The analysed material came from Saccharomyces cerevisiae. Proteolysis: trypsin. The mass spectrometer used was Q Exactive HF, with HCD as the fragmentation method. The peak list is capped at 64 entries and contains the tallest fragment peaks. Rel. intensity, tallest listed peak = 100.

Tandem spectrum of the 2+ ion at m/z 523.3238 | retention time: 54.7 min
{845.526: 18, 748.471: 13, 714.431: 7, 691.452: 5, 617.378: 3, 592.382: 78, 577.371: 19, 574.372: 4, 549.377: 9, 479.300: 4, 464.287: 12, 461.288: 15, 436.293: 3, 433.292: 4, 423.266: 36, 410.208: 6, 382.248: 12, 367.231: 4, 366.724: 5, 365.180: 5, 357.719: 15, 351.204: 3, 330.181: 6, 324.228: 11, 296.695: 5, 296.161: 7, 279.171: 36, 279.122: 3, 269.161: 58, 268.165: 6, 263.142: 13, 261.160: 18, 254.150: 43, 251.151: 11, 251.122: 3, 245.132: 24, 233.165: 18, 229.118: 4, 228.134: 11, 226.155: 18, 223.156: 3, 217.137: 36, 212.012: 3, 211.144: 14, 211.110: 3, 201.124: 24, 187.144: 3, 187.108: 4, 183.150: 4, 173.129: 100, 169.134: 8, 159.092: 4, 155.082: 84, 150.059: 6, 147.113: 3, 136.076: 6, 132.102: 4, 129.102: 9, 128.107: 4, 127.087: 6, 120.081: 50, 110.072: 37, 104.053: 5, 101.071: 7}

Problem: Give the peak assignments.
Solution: 110.072: Imm-H, 132.102: y1, 173.129: a2, 201.124: b2, 251.151: y2-18, 254.150: VPG internal, 269.161: y2, 296.695: y5(2+), 324.228: PLI internal, 351.204: PGVP internal, 367.231: GVPL internal, 382.248: y3, 423.266: y8(2+), 461.288: PLIH internal, 464.287: PGVPL internal, 577.371: PGVPLI internal, 592.382: y5, 691.452: y6, 748.471: y7, 845.526: y8

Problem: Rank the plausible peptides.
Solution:
  TVPGVPLIHL [secure]

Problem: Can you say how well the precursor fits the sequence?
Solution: Theoretical m/z = 523.3239, thus error = -0.1 ppm.

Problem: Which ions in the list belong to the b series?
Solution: b2.

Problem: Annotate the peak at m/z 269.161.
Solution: Assignment for m/z 269.161: y2, i.e. the last 2 residues (HL), charge 1+.